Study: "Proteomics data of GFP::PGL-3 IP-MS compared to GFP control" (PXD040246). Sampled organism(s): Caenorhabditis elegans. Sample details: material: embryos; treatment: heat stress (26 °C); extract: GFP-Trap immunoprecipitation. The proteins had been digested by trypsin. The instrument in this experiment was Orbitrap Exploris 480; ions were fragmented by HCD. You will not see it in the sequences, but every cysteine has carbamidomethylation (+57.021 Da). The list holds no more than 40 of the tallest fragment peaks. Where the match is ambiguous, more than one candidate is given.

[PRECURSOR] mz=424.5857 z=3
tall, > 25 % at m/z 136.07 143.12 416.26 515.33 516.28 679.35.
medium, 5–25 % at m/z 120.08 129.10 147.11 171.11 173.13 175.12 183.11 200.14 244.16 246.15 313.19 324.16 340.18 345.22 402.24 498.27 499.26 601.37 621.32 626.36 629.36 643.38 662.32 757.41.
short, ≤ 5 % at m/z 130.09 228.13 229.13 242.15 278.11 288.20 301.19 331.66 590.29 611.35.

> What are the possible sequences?
KNVSSIQVAVAR [high, 99%]

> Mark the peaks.
y1+ 175.12
y2+ 246.15
y3+ 345.22
y4+ 416.26
y5+ 515.33
y6+ 643.38
b5+ 516.28
b6+ 629.36
b7+ 757.41
y2-NH3+ 229.13
y6-NH3+ 626.36
b5-H2O+ 498.27
b6-H2O+ 611.35
a6+ 601.37
AVA internal 242.15